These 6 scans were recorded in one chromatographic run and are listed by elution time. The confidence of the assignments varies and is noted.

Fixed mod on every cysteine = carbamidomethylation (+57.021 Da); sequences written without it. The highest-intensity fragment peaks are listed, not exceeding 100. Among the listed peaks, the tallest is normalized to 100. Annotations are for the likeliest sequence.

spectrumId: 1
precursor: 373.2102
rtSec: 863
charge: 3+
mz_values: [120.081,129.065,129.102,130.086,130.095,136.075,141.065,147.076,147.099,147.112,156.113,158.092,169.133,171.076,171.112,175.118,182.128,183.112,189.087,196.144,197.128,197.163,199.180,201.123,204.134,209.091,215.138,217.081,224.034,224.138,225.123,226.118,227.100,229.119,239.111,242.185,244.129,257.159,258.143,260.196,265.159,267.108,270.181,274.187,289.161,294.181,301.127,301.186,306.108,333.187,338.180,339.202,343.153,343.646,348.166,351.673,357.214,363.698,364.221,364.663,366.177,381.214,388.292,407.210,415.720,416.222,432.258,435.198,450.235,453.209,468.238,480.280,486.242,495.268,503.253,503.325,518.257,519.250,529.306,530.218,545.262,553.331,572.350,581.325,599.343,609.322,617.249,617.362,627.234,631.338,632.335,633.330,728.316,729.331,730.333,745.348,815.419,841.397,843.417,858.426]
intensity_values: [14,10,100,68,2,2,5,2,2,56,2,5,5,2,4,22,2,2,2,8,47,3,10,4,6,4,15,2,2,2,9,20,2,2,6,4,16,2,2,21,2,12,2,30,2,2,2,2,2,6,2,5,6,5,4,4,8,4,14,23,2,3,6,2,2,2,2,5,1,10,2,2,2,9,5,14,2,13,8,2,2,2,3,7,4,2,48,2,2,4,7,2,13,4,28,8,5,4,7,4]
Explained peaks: none made
Best match: not identified

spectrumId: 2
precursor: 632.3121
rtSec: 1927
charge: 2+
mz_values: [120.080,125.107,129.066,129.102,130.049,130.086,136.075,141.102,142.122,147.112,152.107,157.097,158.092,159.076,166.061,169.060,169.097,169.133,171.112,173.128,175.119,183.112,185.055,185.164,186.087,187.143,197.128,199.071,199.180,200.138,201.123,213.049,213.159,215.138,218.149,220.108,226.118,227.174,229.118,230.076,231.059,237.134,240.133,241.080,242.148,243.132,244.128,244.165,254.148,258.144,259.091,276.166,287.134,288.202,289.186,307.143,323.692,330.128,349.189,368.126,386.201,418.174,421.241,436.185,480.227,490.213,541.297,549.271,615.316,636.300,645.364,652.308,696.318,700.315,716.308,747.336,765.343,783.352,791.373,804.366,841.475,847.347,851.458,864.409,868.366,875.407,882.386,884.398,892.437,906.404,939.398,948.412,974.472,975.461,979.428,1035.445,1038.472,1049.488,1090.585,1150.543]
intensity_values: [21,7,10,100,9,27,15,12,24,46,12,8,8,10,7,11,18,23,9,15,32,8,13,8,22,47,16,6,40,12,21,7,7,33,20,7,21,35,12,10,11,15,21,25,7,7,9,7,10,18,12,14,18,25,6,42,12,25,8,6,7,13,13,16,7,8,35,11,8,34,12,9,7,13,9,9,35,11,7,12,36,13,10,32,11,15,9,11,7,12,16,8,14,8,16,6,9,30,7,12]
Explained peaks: 147.112 = y1 +K | 307.143 = y2 +C | 436.185 = y3 +E | 549.271 = y4 +L | 636.300 = y5 +S | 765.343 = y6 +E | 864.409 = y7 +V | 1049.488 = y9 +GQ | 1150.543 = y10 +T | 215.138 = b2 +LT | 129.102 = y1-H2O | 130.086 = y1-NH3 | 418.174 = y3-H2O | 747.336 = y6-H2O | 197.128 = b2-H2O | 254.148 = b3-H2O | 187.143 = a2 | 244.165 = a3 | 287.134 = internal-TGQ | 386.201 = internal-TGQV
Best match: LTGQVESLECK
Confidence in the match: very high
Chemical formula: C52H90N14O20S
Precursor mass error: -6.3 ppm
Cleavages seen: 9 of 10

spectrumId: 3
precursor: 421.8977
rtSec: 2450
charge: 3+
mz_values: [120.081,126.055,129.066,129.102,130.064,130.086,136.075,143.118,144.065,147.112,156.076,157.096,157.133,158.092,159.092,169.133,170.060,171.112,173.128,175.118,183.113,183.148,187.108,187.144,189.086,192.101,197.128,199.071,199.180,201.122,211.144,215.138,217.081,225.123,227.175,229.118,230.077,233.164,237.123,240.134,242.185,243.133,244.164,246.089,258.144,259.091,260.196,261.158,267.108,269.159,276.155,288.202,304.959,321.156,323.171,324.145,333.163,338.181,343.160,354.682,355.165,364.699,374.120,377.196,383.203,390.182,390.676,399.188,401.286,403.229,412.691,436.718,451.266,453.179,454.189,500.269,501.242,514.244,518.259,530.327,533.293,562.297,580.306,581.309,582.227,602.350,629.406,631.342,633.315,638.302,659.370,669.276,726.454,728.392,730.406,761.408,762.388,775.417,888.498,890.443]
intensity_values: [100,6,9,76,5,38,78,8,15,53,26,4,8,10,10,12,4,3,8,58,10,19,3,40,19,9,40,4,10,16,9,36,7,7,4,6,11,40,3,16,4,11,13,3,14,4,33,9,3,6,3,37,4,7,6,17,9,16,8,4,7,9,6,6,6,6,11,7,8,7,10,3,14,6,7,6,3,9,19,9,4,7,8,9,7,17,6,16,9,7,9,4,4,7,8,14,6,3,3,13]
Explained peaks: 147.112 = y1 +K | 260.196 = y2 +I | 633.315 = y5 +DEE | 761.408 = y6 +K | 890.443 = y7 +E | 261.158 = b2 +LF | 129.102 = y1-H2O | 130.086 = y1-NH3 | 242.185 = y2-H2O | 500.269 = y4-H2O | 436.718 = y7-H2O++ | 728.392 = b6-H2O | 364.699 = b6-H2O++ | 233.164 = a2 | 374.120 = internal-DEE | 120.081 = imm(F)
Best match: LFLEKDEEIK
Confidence in the match: high
Other candidates: KEIEDLLFEK (very low)
Chemical formula: C58H94N12O19
Precursor mass error: -3.6 ppm
Cleavages seen: 6 of 9

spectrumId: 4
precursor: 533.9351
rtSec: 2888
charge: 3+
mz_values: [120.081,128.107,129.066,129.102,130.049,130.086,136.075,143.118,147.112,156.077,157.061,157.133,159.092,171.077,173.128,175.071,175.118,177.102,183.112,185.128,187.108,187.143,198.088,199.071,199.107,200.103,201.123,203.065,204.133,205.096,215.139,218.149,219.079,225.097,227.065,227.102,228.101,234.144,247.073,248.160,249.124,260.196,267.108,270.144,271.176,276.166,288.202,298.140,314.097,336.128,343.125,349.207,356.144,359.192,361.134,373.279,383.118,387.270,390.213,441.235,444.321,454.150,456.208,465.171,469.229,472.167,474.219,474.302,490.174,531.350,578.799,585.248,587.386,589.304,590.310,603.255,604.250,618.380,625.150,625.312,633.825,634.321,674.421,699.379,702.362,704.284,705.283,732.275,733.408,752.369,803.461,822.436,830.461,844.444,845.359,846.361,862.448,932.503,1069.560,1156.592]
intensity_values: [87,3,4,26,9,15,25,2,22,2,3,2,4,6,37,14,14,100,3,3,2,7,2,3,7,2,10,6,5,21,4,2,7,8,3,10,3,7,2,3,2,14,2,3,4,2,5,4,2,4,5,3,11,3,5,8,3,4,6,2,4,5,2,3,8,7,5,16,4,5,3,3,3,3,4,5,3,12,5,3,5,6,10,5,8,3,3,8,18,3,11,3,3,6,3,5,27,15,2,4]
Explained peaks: 175.118 = y1 +R | 288.202 = y2 +L | 387.270 = y3 +V | 474.302 = y4 +S | 587.386 = y5 +L | 674.421 = y6 +S | 803.461 = y7 +E | 932.503 = y8 +E | 1069.560 = y9 +H | 1156.592 = y10 +S | 578.799 = y10++ | 203.065 = b2 +DS | 271.176 = y2-NH3 | 633.825 = y11-H2O++ | 634.321 = y11-NH3++ | 298.140 = b3-H2O | 175.071 = a2
Best match: DSIQSHEESLSVLR
Confidence in the match: very high
Chemical formula: C66H110N20O26
Precursor mass error: -4.1 ppm
Cleavages seen: 11 of 13
Looks chimeric with: GFEDSSALLK, charge 2, m/z 533.77; its peaks: 147.112 = y1 | 205.096 = b2 | 260.196 = y2 | 373.279 = y3 | 531.350 = y5 | 618.380 = y6 | 733.408 = y7 | 862.448 = y8

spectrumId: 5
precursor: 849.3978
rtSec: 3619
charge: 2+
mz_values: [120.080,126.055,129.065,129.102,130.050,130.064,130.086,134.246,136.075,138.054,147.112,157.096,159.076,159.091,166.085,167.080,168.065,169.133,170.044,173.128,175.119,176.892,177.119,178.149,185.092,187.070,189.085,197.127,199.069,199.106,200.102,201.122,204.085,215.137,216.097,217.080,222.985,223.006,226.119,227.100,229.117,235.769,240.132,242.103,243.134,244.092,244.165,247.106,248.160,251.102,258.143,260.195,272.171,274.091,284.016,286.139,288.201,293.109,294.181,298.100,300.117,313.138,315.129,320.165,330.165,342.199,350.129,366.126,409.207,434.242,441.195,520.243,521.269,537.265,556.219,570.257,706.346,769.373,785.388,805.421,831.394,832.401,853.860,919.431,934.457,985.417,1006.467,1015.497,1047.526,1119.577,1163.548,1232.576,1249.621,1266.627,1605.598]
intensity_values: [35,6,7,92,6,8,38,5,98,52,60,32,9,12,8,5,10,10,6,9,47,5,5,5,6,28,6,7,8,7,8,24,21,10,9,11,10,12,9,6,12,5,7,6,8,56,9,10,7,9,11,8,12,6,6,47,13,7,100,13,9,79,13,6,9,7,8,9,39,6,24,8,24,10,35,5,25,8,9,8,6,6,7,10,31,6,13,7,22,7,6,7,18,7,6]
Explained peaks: 147.112 = y1 +K | 248.160 = y2 +T | 434.242 = y3 +W | 521.269 = y4 +S | 706.346 = y6 +NA | 805.421 = y7 +V | 934.457 = y8 +E | 157.096 = b2 +VG | 286.139 = b3 +E | 130.086 = y1-NH3 | 1232.576 = y11-NH3 | 129.102 = a2 | 258.143 = a3 | 342.199 = internal-LEV | 366.126 = internal-YSD | 136.075 = imm(Y) | 159.091 = imm(W)
Best match: VGEYSDLEVNASWTK
Confidence in the match: very high
Chemical formula: C75H112N18O27
Precursor mass error: -7.9 ppm
Cleavages seen: 9 of 14

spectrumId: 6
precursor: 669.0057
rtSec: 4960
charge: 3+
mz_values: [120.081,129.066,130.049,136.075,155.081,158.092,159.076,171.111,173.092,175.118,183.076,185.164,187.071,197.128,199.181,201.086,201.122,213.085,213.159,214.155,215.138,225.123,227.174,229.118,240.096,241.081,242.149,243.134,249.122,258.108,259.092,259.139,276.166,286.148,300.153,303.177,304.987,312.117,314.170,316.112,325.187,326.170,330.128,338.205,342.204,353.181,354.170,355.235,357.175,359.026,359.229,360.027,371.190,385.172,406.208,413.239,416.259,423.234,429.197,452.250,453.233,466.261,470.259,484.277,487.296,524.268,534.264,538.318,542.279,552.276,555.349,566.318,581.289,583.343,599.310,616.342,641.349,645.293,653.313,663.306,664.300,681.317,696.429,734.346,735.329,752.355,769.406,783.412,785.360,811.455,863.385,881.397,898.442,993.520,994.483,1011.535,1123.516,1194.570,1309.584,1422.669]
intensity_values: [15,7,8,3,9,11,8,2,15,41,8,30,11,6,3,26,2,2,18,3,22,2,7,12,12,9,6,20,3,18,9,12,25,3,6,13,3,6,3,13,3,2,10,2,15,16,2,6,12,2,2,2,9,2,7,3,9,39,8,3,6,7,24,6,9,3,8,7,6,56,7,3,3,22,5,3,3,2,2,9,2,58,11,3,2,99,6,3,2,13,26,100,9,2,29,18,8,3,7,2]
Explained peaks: 175.118 = y1 +R | 276.166 = y2 +T | 423.234 = y3 +F | 552.276 = y4 +E | 681.317 = y5 +E | 752.355 = y6 +A | 881.397 = y7 +E | 994.483 = y8 +I | 1123.516 = y9 +E | 1194.570 = y10 +A | 1309.584 = y11 +D | 1422.669 = y12 +L | 213.159 = b2 +LV | 342.204 = b3 +E | 470.259 = b4 +Q | 583.343 = b5 +L | 696.429 = b6 +L | 811.455 = b7 +D | 1011.535 = b9 +AE | 158.092 = y1-NH3 | 259.139 = y2-NH3 | 406.208 = y3-NH3 | 534.264 = y4-H2O | 663.306 = y5-H2O | 734.346 = y6-H2O | 735.329 = y6-NH3 | 863.385 = y7-H2O | 452.250 = b4-H2O | 453.233 = b4-NH3 | 566.318 = b5-NH3 | 993.520 = b9-H2O | 185.164 = a2 | 555.349 = a5 | 159.076 = internal-DA-CO | 173.092 = internal-AE-CO | 183.076 = internal-AE-H2O | 187.071 = internal-DA | 199.181 = internal-LL-CO | 201.086 = internal-AE | 201.122 = internal-VE-CO | 214.155 = internal-QL-CO | 215.138 = internal-EI-CO | 225.123 = internal-EI-H2O | 227.174 = internal-LL | 229.118 = internal-VE | 240.096 = internal-EQ-H2O | 241.081 = internal-EE-H2O | 242.149 = internal-QL | 243.134 = internal-EI | 249.122 = internal-FT | 258.108 = internal-EQ | 259.092 = internal-EE | 300.153 = internal-LDA | 312.117 = internal-EAE-H2O | 314.170 = internal-AEI | 316.112 = internal-DAE | 330.128 = internal-EAE | 353.181 = internal-EQL-H2O | 355.235 = internal-QLL | 357.175 = internal-VEQ | 371.190 = internal-EQL | 413.239 = internal-LLDA | 429.197 = internal-LDAE | 484.277 = internal-EQLL | 120.081 = imm(F)
Best match: LVEQLLDAEIEAEEFTR
Confidence in the match: very high
Chemical formula: C88H141N21O32
Precursor mass error: -4.9 ppm
Cleavages seen: 15 of 16

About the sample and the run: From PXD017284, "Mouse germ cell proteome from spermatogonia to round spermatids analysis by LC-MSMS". The sample under study is from Mus musculus. Lysis in urea/thiourea/SDS buffer, DTT reduction, IAM alkylation, trypsin digestion; high-pH reversed-phase fractionation into five fractions; Ultimate 3000 nanoLC with Q Exactive HF data-dependent MS/MS. Cleavage enzyme: trypsin. Instrument = Q Exactive HF; fragmentation = HCD.